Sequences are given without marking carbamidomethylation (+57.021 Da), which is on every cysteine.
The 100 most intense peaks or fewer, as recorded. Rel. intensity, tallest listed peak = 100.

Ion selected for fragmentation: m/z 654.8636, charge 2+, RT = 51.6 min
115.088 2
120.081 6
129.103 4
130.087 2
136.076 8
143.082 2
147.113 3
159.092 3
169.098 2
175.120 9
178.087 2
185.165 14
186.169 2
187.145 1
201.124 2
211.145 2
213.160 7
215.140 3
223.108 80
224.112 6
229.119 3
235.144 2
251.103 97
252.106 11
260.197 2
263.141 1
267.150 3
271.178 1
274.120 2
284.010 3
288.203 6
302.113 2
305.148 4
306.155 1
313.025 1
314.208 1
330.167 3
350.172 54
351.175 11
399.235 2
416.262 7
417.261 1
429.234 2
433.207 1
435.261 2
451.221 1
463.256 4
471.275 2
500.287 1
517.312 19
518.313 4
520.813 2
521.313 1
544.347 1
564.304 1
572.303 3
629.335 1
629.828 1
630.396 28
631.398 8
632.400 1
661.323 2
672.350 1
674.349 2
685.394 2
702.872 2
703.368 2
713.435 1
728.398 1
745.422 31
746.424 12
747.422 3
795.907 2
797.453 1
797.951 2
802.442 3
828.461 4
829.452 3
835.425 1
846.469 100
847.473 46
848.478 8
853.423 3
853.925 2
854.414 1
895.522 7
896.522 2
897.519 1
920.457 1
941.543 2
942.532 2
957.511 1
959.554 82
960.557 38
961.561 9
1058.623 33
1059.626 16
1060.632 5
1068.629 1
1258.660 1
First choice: SYVITDLTQLR (99%)
Modifications: none | Bond coverage: 9 of 10 | Organism: Homo sapiens | Residues whose order the peaks leave open: S1-Y2
Assigned peaks: 846.47 y7 | 251.10 b2 | 959.55 y8 | 223.11 a2 | 350.17 b3 | 847.47 y7 iso1 | 960.56 y8 iso1 | 1058.62 y9 | 745.42 y6 | 630.40 y5 | 517.31 y4 | 1059.63 y9 iso1 | 185.17 int. VI-CO | 746.42 y6 iso1 | 252.11 b2 iso1 | 351.18 b3 iso1 | 175.12 y1 | 961.56 y8 iso2 | 848.48 y7 iso2 | 631.40 y5 iso1 | 136.08 Imm-Y | 213.16 int. VI | 416.26 y3 | 224.11 a2 iso1 | 288.20 y2 | 1060.63 y9 iso2 | 518.31 y4 iso1 | 828.46 y7-H2O | 463.26 b4 | 215.14 int. IT | 747.42 y6 iso2 | 330.17 int. ITD | 229.12 int. DL | 942.53 y8-NH3 | 520.81 y9-H2O++ | 201.12 int. DL-CO | 941.54 y8-H2O | 235.14 int. YV-CO | 399.24 y3-NH3 | 186.17 int. VI-CO iso1 | 471.28 y8-H2O++ | 429.23 int. VITD | 435.26 a4 | 661.32 b6-H2O | 521.31 y9-H2O++ iso1 | 564.30 b5 | 314.21 int. VIT | 187.15 int. IT-CO | 263.14 int. YV | 500.29 y4-NH3 | 632.40 y5 iso2 | 271.18 y2-NH3 | 728.40 y6-NH3

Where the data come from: Sampled organism(s): Homo sapiens. Fragmentation was done with HCD.